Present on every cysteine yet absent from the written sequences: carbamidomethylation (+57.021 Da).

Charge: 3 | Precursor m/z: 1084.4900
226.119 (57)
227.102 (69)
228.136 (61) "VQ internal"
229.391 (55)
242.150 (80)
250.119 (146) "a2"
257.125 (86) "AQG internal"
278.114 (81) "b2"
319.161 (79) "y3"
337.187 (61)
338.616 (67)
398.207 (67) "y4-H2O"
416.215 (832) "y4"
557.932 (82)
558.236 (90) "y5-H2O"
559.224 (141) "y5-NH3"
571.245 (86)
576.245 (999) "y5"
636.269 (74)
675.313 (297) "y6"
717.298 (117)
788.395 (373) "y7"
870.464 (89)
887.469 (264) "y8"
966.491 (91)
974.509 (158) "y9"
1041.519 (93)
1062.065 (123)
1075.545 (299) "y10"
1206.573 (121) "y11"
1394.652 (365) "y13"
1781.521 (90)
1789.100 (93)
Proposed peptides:
1. NYDGDVQSDSVAQGYGSLGMMTSVLVCPDGK with an M+1 precursor	highly likely, 90%
PTMs: only the fixed ones | Molecular formula: C135H212N36O51S3 | Theoretical neutral mass: 3249.4264 Da | Matched intensity: 77% | Bonds covered: 11 of 30 | From protein: Isocitrate dehydrogenase [NADP] cytoplasmic (IDH1, O75874) | Location: 271-301 | Species: Homo sapiens | Order not fixed by the main ion series: N1-Y2, D3-L18, G19-M20, D29-K31

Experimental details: Derived from Homo sapiens. Experimental condition: material: colon mucosa biopsy (sigmoid); clinical group: healthy control; method: nanoLC C18, Q Exactive Plus, positive DDA, label-free. The digestion used trypsin. Frag. method: HCD.